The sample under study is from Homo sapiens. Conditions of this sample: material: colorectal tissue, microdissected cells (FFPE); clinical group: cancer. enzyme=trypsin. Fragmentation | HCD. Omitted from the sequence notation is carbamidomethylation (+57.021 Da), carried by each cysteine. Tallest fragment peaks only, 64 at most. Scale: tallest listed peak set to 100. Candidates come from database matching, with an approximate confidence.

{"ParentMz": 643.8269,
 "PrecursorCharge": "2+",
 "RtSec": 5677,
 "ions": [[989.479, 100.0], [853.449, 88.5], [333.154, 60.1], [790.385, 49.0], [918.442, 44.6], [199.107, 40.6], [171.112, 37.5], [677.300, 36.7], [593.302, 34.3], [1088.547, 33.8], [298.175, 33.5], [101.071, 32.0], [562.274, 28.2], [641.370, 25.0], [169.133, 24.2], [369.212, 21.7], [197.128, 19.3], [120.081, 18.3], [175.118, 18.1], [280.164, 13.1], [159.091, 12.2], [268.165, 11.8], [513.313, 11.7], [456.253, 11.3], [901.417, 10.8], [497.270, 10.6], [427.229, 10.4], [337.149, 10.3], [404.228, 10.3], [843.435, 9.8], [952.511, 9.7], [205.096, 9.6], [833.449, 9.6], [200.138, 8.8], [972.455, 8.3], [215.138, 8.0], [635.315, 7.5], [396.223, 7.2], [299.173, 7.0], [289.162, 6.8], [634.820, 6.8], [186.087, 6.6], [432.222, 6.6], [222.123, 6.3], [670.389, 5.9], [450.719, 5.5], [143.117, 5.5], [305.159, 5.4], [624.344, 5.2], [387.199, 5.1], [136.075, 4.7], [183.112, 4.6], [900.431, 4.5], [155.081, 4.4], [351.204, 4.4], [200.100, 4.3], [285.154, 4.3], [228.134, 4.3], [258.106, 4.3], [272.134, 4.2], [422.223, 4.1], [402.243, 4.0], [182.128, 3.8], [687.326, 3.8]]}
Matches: {"TPVAQLDCLNR": "99%"}
PTMs: only the fixed ones
Formula: C53H91N17O18S
Calculated mass: 1285.6449 Da
Error: -4.4 ppm
Intensity explained: 64%
Bond coverage: 10 of 10
Source protein: Transducin-like enhancer protein 2 (TLE2, Q04725)
Measured neutral mass: 1285.639 Da
Marked peaks: Imm-Q (101.07); int. PV-CO (169.13); a2 (171.11); y1 (175.12); int. PV (197.13); b2 (199.11); int. AQ (200.10); int. LN-CO (200.14); int. LN (228.13); int. PVA (268.17); y2-NH3 (272.13); b3-H2O (280.16); y2 (289.16); b3 (298.18); int. VAQ (299.17); b4-H2O (351.20); b4 (369.21); int. PVAQ (396.22); y3 (402.24); y7-H2O++ (450.72); b5 (497.27); y4 (562.27); y10++ (593.30); precursor-H2O++ (634.82); precursor-NH3++ (635.32); y5 (677.30); y6 (790.39); y7-H2O (900.43); y7-NH3 (901.42); y7 (918.44); y8-NH3 (972.46); y8 (989.48); y9 (1088.55)